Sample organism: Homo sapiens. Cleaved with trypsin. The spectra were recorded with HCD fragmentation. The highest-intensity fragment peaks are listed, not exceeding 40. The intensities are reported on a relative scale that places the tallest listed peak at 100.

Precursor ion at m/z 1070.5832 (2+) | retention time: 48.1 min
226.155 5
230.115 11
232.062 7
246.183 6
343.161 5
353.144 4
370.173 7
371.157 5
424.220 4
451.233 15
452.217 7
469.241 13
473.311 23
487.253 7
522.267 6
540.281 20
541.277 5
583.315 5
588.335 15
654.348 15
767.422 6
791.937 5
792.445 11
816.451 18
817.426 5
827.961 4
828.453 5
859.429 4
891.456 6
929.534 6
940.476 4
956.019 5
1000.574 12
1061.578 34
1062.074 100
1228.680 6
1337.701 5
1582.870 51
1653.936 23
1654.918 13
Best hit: QTASVAPKEEVAILDDNLVK
Conf.: very strong, 99%
Modifications: none | Calculated mass: 2139.1423 Da | Precursor error: +4.5 ppm | Share of listed intensity explained: 79% | Backbone bonds with an ion: 11 of 19 | Taxon: Homo sapiens | Measured neutral mass: 2139.152 Da
Matched peaks: int(PK) 226.155 | b2 230.115 | y2 246.183 | int(DNL) 343.161 | b4-H2O 370.173 | b4-NH3 371.157 | b5-H2O 469.241 | y4 473.311 | b5 487.253 | b6-H2O 540.281 | int(PKEEV) 583.315 | y5 588.335 | b13-NH3++ 654.348 | y14++ 791.937 | y7 816.451 | b17++ 891.456 | y8 929.534 | y18++ 956.019 | y9 1000.574 | prec-H2O++ 1061.578 | prec-NH3++ 1062.074 | y11 1228.680 | y14 1582.870 | y15 1653.936